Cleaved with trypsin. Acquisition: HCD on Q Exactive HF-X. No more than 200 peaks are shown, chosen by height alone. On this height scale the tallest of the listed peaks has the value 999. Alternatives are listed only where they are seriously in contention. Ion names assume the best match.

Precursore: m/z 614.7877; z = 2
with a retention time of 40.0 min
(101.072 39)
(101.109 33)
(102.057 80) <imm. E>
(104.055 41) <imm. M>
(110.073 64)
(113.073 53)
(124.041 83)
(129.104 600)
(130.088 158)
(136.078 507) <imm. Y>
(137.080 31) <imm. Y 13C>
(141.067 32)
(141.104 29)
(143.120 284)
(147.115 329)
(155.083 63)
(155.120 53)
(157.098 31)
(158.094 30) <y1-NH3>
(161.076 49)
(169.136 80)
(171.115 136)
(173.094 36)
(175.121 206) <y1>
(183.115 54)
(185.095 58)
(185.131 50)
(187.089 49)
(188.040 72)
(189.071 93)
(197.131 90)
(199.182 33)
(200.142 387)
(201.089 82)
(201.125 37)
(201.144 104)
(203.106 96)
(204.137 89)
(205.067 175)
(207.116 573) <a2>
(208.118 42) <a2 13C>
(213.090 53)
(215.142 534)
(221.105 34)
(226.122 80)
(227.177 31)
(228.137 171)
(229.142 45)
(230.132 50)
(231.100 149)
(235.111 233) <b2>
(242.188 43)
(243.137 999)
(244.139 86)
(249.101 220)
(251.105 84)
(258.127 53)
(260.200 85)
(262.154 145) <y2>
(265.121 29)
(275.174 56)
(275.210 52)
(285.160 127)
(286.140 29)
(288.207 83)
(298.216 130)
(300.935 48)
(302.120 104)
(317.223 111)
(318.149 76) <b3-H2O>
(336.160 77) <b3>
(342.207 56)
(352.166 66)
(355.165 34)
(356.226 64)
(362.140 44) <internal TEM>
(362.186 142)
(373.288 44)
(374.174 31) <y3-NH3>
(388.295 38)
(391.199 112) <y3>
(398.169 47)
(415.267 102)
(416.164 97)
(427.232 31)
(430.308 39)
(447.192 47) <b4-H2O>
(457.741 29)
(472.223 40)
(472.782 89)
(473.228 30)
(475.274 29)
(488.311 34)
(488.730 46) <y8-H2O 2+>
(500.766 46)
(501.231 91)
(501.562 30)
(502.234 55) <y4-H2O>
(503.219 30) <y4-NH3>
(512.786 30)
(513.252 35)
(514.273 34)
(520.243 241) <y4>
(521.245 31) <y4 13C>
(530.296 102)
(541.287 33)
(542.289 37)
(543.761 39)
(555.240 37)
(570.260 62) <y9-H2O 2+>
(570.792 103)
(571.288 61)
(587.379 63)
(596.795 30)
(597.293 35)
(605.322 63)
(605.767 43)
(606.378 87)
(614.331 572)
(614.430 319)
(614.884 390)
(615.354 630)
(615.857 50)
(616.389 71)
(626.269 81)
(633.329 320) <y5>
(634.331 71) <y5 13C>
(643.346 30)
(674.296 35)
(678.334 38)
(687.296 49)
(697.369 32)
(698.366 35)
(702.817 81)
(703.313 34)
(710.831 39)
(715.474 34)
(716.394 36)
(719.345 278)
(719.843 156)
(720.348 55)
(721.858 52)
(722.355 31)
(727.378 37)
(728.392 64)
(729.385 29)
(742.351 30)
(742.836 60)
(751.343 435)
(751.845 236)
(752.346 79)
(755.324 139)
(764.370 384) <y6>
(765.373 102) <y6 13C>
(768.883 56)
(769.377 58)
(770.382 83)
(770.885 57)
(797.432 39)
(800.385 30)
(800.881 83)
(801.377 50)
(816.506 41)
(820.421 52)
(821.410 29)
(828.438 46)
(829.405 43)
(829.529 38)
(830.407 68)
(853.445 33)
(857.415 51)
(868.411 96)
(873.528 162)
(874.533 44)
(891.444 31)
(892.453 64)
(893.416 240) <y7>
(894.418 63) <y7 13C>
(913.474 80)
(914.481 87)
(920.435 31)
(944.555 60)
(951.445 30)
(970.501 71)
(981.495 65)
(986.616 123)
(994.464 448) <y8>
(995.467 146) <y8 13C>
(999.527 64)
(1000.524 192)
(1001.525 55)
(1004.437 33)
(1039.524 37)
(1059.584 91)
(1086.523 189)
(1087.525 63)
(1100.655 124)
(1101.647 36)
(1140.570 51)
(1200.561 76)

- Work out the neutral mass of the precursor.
  1227.561 Da, obtained as 2 × (m/z − 1.00728).

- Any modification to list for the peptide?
  The answer is no.

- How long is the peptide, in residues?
  10 residues.

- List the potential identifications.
  AYTEMLEESR
Confidence in the match: high, 99%

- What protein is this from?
  UPF0145 protein MX635_02035 (MX635_02035, A0AAW8R660, Carnobacterium divergens), residues 48 to 57; number of other genes with the same peptide: 1.